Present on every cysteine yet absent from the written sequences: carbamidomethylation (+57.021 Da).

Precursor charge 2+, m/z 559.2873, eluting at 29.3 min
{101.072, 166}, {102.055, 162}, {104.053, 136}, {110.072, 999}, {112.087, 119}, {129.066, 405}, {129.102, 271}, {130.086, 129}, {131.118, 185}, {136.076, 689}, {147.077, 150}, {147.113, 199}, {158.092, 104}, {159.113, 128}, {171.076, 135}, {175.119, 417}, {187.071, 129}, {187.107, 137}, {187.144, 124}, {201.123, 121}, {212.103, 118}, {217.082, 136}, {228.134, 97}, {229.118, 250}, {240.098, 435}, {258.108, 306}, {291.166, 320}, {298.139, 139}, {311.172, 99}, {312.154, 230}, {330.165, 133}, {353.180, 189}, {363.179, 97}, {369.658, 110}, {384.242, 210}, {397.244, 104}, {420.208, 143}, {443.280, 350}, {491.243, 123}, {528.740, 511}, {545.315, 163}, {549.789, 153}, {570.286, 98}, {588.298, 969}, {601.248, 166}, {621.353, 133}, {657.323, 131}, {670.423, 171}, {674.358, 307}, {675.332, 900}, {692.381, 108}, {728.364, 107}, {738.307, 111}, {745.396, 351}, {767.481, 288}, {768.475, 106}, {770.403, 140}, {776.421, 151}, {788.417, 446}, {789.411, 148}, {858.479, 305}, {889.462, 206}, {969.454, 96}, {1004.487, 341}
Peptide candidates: {"LN[+0.9840]TLSPAEGSK": "99%"}
Modified residues: deamidation on N2
Calculated monoisotopic mass: 1116.5663 Da
Error: -5.6 ppm
Matched intensity: 41%
Cleavages seen: 9 of 10
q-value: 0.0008
Explained peaks: 102.06 = imm(E), 129.10 = y1-H2O, 130.09 = y1-NH3, 147.11 = y1, 201.12 = a2, 229.12 = b2, 240.10 = internal-AEG-H2O, 258.11 = internal-AEG, 291.17 = y3, 298.14 = internal-PAE, 312.15 = b3-H2O, 330.17 = b3, 420.21 = y4, 491.24 = y5, 570.29 = y6-H2O, 588.30 = y6, 657.32 = y7-H2O, 675.33 = y7, 770.40 = y8-H2O, 788.42 = y8, 889.46 = y9, 1004.49 = y10

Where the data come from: Protein digestion was performed with trypsin. The spectra come from Q Exactive HF, and fragmentation was by HCD.